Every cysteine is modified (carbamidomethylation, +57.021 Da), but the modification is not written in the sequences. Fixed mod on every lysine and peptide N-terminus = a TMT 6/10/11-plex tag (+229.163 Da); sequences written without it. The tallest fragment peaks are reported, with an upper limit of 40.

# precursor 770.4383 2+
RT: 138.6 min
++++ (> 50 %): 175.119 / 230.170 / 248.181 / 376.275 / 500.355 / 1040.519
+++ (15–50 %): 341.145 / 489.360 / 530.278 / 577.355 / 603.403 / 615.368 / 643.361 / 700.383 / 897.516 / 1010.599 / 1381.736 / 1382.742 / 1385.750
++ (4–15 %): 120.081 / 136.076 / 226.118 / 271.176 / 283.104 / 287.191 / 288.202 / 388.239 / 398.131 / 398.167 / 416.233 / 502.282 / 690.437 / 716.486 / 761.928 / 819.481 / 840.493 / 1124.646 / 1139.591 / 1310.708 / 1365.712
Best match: GENLGPQDVLLR (99%)
Elemental formula: C64[13C]4H115N18[15N]O21
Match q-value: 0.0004
Protein match: Ubiquitin carboxyl-terminal hydrolase 40 (USP40, Q9NVE5)
Location: 1061-1072
Labelled peaks: intact tag 230.170, y4 500.355, b8 1040.519, y1 175.119, b3 530.278, b5 700.383, b4 643.361, internal-PQD 341.145, y8 897.516, a4 615.368, y9 1010.599, y10 1124.646, precursor-NH3^2 761.928, b9 1139.591, y2 288.202, b2 416.233, y2-NH3 271.176, a2 388.239, internal-GPQD 398.167, y7 840.493, a3 502.282, b1 287.191, internal-PQ 226.118

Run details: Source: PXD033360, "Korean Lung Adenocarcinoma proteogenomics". Source organism: Homo sapiens. Sample details: material: lung tissue; clinical group: never-smoker lung adenocarcinoma without EGFR or ALK alteration; extract: tryptic peptides, high-pH reversed-phase fraction, global proteome; fraction: 6. Cleaved with trypsin. Instrument and fragmentation method: Q Exactive, HCD.